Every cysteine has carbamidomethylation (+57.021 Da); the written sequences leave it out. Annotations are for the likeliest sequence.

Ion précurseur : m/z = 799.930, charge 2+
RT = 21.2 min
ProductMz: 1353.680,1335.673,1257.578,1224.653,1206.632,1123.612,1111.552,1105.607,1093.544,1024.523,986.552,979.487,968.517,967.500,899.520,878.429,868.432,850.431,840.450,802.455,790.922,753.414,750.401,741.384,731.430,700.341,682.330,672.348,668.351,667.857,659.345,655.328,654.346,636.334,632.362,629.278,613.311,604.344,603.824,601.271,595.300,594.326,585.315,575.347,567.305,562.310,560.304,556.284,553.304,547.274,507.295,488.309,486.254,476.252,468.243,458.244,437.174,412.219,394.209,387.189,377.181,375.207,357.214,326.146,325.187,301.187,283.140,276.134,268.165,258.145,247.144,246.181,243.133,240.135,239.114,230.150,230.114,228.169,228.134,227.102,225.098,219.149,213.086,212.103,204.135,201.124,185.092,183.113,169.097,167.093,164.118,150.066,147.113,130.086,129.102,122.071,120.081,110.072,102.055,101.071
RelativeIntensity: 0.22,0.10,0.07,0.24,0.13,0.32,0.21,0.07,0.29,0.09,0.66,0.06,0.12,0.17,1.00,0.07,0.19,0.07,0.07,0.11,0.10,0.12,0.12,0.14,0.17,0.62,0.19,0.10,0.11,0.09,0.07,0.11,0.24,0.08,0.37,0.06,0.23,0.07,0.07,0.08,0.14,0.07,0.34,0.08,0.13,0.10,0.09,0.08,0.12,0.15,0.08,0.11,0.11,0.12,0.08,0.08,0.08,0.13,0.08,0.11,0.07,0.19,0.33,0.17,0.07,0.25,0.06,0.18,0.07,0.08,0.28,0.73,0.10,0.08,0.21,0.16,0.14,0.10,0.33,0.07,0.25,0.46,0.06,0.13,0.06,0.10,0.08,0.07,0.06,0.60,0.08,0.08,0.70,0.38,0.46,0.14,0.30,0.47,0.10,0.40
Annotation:
* 101.071 = imm Q
* 102.055 = imm E
* 110.072 = imm H
* 120.081 = imm F
* 129.102 = y1-H2O
* 130.086 = y1-NH3
* 147.113 = y1
* 169.097 = int. PA
* 183.113 = int. SI-H2O
* 185.092 = int. SP
* 201.124 = int. SI
* 212.103 = int. QT-H2O
* 219.149 = a2
* 225.098 = int. HS
* 228.134 = int. AVG
* 228.169 = y2-H2O
* 230.114 = int. QT
* 239.114 = int. TH
* 240.135 = int. GSI-H2O
* 243.133 = int. IE
* 246.181 = y2
* 247.144 = b2
* 258.145 = int. GSI
* 268.165 = int. PAV
* 276.134 = int. FQ
* 325.187 = int. PAVG
* 326.146 = int. THS
* 357.214 = y3-H2O
* 375.207 = b3
* 377.181 = int. FQT
* 387.189 = int. GSIE
* 412.219 = int. PAVGS
* 458.244 = b4-H2O
* 476.252 = b4
* 488.309 = y4
* 547.274 = b11-H2O²⁺
* 553.304 = y11-H2O²⁺
* 556.284 = b11²⁺
* 562.310 = y11²⁺
* 575.347 = y5
* 585.315 = a5
* 595.300 = b5-H2O
* 613.311 = b5
* 632.362 = y6
* 667.857 = y13-H2O²⁺
* 672.348 = a6
* 682.330 = b6-H2O
* 700.341 = b6
* 731.430 = y7
* 750.401 = y14²⁺
* 790.922 = parent-H2O²⁺
* 868.432 = b8
* 899.520 = y9
* 967.500 = b9
* 986.552 = y10
* 1024.523 = b10
* 1093.544 = b11-H2O
* 1105.607 = y11-H2O
* 1111.552 = b11
* 1123.612 = y11
* 1206.632 = b12-H2O
* 1335.673 = b13-H2O
* 1353.680 = b13
Peptide matches:
  VFQTHSPAVGSIEVK: 99%
Chemical formula: C72H115N19O22; Share of listed intensity explained: 77%; Backbone bonds with an ion: 12 of 14

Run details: The sample analysed here came from Methylomonas sp. Conditions of this sample: strain: DH-1; material: cells; medium: nitrate mineral salts medium with 20% methane. The protease used was trypsin. The instrument in this experiment was Q Exactive Plus; ions were fragmented by HCD.